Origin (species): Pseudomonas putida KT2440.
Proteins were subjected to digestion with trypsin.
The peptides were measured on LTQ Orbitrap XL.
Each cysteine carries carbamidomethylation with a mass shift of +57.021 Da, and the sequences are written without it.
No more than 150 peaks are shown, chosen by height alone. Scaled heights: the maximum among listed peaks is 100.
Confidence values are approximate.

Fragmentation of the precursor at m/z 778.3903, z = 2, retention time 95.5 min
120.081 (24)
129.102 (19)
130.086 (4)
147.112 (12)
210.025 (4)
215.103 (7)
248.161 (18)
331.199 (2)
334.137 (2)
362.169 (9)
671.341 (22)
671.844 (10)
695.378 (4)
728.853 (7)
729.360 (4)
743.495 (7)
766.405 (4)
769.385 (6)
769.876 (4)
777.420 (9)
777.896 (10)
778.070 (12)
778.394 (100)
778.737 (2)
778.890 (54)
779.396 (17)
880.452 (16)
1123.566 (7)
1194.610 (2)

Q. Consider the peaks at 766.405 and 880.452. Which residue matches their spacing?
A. The step is 114.047; asparagine (N) has residue mass 114.043 and matches it.

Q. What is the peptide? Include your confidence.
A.
#1 VDFADKNAGYNLTK [99%]

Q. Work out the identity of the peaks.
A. y1 = 147.112; y2 = 248.161; y6 = 695.378; y7 = 766.405; y8 = 880.452; y10 = 1123.566; y11 = 1194.610; y12++ = 671.341; y13++ = 728.853; b2 = 215.103; b3 = 362.169; y1-H2O = 129.102; y1-NH3 = 130.086; parent-H2O++ = 769.385; parent-NH3++ = 769.876; internal DFA = 334.137; imm. F = 120.081; y12++ M+1 = 671.844; y13++ M+1 = 729.360

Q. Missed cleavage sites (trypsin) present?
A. 1, located after K6.